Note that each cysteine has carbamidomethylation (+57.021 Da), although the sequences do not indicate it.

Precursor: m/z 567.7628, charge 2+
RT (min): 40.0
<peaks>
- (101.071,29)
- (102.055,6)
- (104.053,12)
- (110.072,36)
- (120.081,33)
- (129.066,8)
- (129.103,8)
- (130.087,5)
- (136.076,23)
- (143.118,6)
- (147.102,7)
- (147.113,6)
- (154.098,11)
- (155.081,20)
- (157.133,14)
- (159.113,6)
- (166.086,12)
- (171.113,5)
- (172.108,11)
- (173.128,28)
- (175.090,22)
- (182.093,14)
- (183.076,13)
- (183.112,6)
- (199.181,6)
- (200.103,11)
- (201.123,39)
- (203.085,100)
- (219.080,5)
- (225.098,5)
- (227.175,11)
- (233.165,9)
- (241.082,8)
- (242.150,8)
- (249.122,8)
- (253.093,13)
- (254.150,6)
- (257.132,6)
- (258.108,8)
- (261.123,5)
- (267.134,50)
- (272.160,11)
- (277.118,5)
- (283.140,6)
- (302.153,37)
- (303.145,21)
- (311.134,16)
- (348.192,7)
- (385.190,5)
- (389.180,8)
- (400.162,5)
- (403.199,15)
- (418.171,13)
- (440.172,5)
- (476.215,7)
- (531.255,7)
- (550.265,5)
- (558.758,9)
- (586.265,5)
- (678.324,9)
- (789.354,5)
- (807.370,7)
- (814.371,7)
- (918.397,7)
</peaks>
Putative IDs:
  QAQEFIDHF | high
Calculated mass: 1133.5142 Da
Precursor error: -2.8 ppm
Backbone bonds with an ion: 7 of 8
Annotated peaks: imm H = 110.072; imm F = 120.081; a1 = 101.071; y2 = 303.145; b3-NH3 = 311.134; b2-H2O = 182.093; y3 = 418.171; b2-NH3 = 183.076; y1 = 166.086; a2 = 172.108; b2 = 200.103; y5 = 678.324; prec-H2O^2 = 558.758; b7-H2O = 814.371; y4 = 531.255; y7-NH3 = 918.397; b8-H2O^2 = 476.215; y6 = 807.370; imm E = 102.055; b5-H2O = 586.265; y6-H2O = 789.354; y3-H2O = 400.162

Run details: Protein digestion was performed with trypsin. Acquisition details: instrument Q Exactive HF, fragmentation HCD.